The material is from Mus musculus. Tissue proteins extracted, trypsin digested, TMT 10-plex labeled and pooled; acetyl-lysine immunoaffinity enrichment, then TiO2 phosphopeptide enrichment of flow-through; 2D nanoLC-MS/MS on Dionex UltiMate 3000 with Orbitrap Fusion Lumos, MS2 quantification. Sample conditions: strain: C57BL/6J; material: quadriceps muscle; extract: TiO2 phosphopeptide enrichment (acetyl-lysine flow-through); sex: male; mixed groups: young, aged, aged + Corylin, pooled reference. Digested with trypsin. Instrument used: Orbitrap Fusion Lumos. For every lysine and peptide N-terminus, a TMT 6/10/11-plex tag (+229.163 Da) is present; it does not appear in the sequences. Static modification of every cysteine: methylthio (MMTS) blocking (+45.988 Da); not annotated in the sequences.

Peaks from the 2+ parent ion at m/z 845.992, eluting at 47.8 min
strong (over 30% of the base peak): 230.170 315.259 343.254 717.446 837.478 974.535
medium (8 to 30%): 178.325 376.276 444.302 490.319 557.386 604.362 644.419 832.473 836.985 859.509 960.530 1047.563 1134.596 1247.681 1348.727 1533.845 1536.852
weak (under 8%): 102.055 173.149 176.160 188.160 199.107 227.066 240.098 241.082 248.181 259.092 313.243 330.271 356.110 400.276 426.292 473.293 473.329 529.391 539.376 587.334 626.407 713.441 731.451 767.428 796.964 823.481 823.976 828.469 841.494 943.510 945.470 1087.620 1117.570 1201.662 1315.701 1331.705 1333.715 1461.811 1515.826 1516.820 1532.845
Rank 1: ITLSSQDINNK [99%]
PTMs: only the fixed ones | Molecular formula: C67[13C]8H129N17[15N]2O24 | Calculated monoisotopic mass: 1689.9667 Da | Bonds covered: 10 of 10 | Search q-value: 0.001 | Cleavage: one end was not made by the enzyme | Order not shown by the fragments: none
Ion assignments: 230.170: intact tag, 315.259: a1+, 343.254: b1+, 376.276: y1+, 426.292: b2-H2O+, 444.302: b2+, 473.293: y2-NH3+, 490.319: y2+, 529.391: a3+, 539.376: b3-H2O+, 557.386: b3+, 587.334: y3-NH3+, 604.362: y3+, 626.407: b4-H2O+, 644.419: b4+, 713.441: b5-H2O+, 717.446: y4+, 731.451: b5+, 832.473: y5+, 836.985: precursor-H2O++, 837.478: precursor-NH3++, 841.494: b6-H2O+, 859.509: b6+, 943.510: y6-NH3+, 960.530: y6+, 974.535: b7+, 1047.563: y7+, 1087.620: b8+, 1117.570: y8-NH3+, 1134.596: y8+, 1201.662: b9+, 1247.681: y9+, 1315.701: b10+, 1331.705: y10-NH3+, 1348.727: y10+